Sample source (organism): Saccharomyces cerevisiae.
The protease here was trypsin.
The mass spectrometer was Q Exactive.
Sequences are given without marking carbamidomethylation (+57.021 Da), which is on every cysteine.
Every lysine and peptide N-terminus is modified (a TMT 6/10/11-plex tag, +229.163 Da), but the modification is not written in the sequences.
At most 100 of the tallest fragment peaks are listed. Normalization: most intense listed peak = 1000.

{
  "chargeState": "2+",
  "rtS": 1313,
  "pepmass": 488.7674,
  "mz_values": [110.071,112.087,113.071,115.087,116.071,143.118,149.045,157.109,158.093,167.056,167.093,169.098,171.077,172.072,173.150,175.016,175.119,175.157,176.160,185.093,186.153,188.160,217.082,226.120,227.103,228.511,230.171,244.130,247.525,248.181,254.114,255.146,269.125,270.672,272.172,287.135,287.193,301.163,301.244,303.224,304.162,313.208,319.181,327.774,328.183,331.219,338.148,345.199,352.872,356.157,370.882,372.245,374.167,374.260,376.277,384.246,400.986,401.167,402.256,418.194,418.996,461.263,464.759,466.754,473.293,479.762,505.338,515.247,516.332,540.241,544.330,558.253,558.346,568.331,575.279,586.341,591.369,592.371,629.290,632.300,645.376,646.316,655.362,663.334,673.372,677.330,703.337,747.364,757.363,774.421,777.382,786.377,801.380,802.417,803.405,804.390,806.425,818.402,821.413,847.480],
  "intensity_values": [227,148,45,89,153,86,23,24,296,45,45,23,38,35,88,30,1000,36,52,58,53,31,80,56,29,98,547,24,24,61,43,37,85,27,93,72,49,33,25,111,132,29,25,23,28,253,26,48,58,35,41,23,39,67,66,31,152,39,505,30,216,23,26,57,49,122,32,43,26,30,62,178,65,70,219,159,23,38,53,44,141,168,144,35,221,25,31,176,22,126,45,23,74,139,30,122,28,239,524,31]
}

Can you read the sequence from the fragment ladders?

Taking the precursor at m/z 488.7674 with its charge of 2+, we get a neutral mass of 975.520 Da.

For the y series, read from the C-terminus and start from water plus a proton (19.018):
y1 175.119: +156.101 = R
y2 304.162: +129.043 = E
y ion 575.279: +271.117 = maybe D + R; order not shown
y ion 646.316: +71.037 = A
The gap from the last y ion to the whole peptide (MH+) is 330.21, which corresponds to T with the terminal +229.16

b-ion series, N-terminus onward, starting at 1.007 (a proton):
b1 331.219: +330.212 = T with the terminal +229.16
b2 402.256: +71.037 = A
b4 586.341: +184.085 = maybe P + S; order not shown
b5 673.372: +87.031 = S
b6 802.417: +129.045 = E
How far from the last b ion to MH+ minus water? 156.10 = R

The steps fix TA[184.085]SER, where a mass stands for residues that they leave open.

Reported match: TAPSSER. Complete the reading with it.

184.085 = PS (calculated 184.085)
Total: 975.519 Da calculated, 975.520 Da from the precursor.

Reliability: 95%
What each peak is: {"y1": 175.119, "cleaved tag": 230.171, "b2": 402.256, "y1-17": 158.093, "b1": 331.219, "b5": 673.372, "y5": 575.279, "y5-17": 558.253, "y6": 646.316, "b4": 586.341, "immonium R-17": 112.087, "b5-18": 655.362, "a5": 645.376, "b6": 802.417, "y2": 304.162, "a6": 774.421, "precursor-18^2+": 479.762, "a1": 303.224, "int(SE)": 217.082, "y2-17": 287.135, "b4-18": 568.331, "a2": 374.260, "a4": 558.346, "int(PS)": 185.093, "y6-17": 629.290, "int(PSSE)": 401.167, "y3-17": 374.167, "b2-18": 384.246, "y1-18": 157.109, "int(AP)": 169.098}